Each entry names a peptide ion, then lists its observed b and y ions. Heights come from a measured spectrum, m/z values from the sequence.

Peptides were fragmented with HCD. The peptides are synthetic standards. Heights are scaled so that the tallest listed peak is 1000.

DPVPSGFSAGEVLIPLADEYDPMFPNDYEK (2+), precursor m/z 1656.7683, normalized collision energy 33
	147.113 | 18 y1
	213.087 | 130 b2
	276.155 | 26 y2
	312.155 | 135 b3
	409.208 | 39 b4
	439.219 | 72 y3
	496.240 | 27 b5
	553.262 | 21 b6
	554.246 | 79 y4
	668.289 | 41 y5
	700.330 | 100 b7
	765.341 | 1000 y6
	787.362 | 45 b8
	858.399 | 66 b9
	912.410 | 295 y7
	915.421 | 26 b10
	1043.450 | 28 y8
	1044.463 | 130 b11
	1140.503 | 885 y9
	1143.532 | 146 b12
	1255.530 | 77 y10
	1256.616 | 79 b13
	1369.700 | 75 b14
	1418.593 | 18 y11
	1547.636 | 29 y12
	1662.663 | 26 y13
	1943.837 | 112 y16

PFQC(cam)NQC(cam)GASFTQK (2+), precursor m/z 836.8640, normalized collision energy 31
	147.113 | 602 y1
	245.128 | 993 b2
	275.171 | 455 y2
	373.187 | 1000 b3
	376.219 | 749 y3
	513.737 | 10 y9++
	523.287 | 447 y4
	533.218 | 237 b4
	610.320 | 478 y5
	647.261 | 313 b5
	650.774 | 53 y11++
	681.357 | 282 y6
	714.803 | 72 y12++
	738.378 | 738 y7
	775.319 | 257 b6
	788.338 | 15 y13++
	898.409 | 609 y8
	935.350 | 52 b7
	1026.467 | 205 y9
	1063.408 | 122 b9
	1140.510 | 303 y10
	1150.440 | 184 b10
	1297.509 | 74 b11
	1300.541 | 562 y11
	1428.599 | 224 y12
	1575.668 | 150 y13

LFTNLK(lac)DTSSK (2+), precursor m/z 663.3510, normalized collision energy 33
	147.113 | 335 y1
	234.145 | 120 y2
	261.160 | 365 b2
	321.177 | 136 y3
	395.229 | 96 b6++
	422.225 | 293 y4
	537.251 | 367 y5
	737.368 | 575 y6
	850.452 | 396 y7
	964.495 | 467 y8
	1065.542 | 1000 y9
	1212.611 | 205 y10

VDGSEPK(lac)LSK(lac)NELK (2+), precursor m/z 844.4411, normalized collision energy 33
	147.113 | 88 y1
	215.103 | 113 b2
	260.197 | 75 y2
	272.124 | 85 b3
	359.156 | 36 b4
	389.239 | 25 y3
	488.199 | 35 b5
	503.282 | 90 y4
	552.319 | 29 y8++
	600.845 | 576 y9++
	703.398 | 98 y5
	785.368 | 92 b7
	790.430 | 423 y6
	903.515 | 300 y7
	1103.631 | 133 y8
	1185.600 | 26 b10
	1200.683 | 1000 y9
	1329.726 | 48 y10
	1473.780 | 42 y12
	1588.806 | 18 y13

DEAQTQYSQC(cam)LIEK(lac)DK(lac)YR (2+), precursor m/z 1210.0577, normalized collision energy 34
	175.119 | 1000 y1
	245.077 | 705 b2
	316.114 | 378 b3
	538.298 | 633 y3
	653.325 | 433 y4
	982.484 | 635 y6
	1095.568 | 500 y7
	1208.652 | 484 y8

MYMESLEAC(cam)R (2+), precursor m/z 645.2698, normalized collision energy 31
	175.119 | 262 y1
	295.111 | 845 b2
	324.660 | 7 y5++
	335.150 | 89 y2
	368.176 | 47 y6++
	406.187 | 322 y3
	426.152 | 120 b3
	535.229 | 317 y4
	555.194 | 20 b4
	579.750 | 7 y9++
	642.226 | 6 b5
	648.313 | 240 y5
	735.345 | 745 y6
	755.310 | 3 b6
	864.388 | 772 y7
	955.390 | 3 b8
	995.428 | 1000 y8
	1158.492 | 219 y9

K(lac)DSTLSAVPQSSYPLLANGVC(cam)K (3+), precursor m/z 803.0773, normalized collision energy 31
	147.113 | 1000 y1
	307.143 | 88 y2
	309.161 | 85 b5++
	316.150 | 548 b2
	388.195 | 255 b7++
	403.182 | 238 b3
	437.744 | 17 y8++
	504.230 | 71 b4
	550.285 | 7 b10++
	567.802 | 79 y10++
	617.314 | 103 b5
	704.346 | 77 b6
	718.849 | 57 b13++
	775.383 | 340 b7
	816.924 | 97 y15++
	874.452 | 395 b8
	880.459 | 9 b16++
	895.959 | 37 y17++
	1104.054 | 126 y21++
	1186.595 | 10 b11
	1273.627 | 8 b12

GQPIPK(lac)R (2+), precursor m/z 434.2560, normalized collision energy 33
	175.119 | 149 y1
	186.087 | 211 b2
	283.140 | 12 b3
	293.190 | 6 y4++
	341.716 | 31 y5++
	375.235 | 14 y2
	472.288 | 796 y3
	585.372 | 66 y4
	682.425 | 1000 y5